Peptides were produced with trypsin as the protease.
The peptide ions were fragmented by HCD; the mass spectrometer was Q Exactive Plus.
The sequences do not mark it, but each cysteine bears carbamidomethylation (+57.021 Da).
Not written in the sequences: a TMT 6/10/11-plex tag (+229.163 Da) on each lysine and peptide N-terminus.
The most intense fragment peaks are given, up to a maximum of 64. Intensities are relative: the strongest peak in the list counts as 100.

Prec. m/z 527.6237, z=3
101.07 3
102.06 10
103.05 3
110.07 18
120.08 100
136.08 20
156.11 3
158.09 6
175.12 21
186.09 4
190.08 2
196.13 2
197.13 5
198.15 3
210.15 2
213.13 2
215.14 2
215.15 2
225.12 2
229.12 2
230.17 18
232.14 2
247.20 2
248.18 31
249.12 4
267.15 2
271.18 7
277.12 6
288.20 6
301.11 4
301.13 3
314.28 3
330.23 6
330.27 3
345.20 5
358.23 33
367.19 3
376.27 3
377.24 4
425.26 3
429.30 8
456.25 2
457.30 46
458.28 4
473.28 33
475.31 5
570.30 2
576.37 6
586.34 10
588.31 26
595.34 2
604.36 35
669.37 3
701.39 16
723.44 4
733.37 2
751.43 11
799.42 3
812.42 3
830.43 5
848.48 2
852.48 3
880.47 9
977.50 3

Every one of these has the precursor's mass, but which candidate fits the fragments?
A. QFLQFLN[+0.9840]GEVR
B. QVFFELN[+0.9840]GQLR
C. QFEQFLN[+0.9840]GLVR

B. Number of matched b and y ions: 2 for A, 12 for B and 2 for C.

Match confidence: very strong, 99%
Labelled peaks: {"101.07": "imm Q", "102.06": "imm E", "120.08": "imm F", "158.09": "y1-NH3", "175.12": "y1", "186.09": "internal-GQ", "229.12": "internal-LN[+0.9840]", "230.17": "cleaved tag", "249.12": "internal-FE-CO", "271.18": "y2-NH3", "277.12": "internal-FE", "288.20": "y2", "301.11": "internal-N[+0.9840]GQ", "330.23": "a1", "358.23": "b1", "429.30": "a2", "456.25": "y4-NH3", "457.30": "b2", "473.28": "y4", "576.37": "a3", "588.31": "y5", "604.36": "b3", "701.39": "y6", "723.44": "a4", "751.43": "b4", "812.42": "y7-H2O", "830.43": "y7", "852.48": "a5", "880.47": "b5", "977.50": "y8"}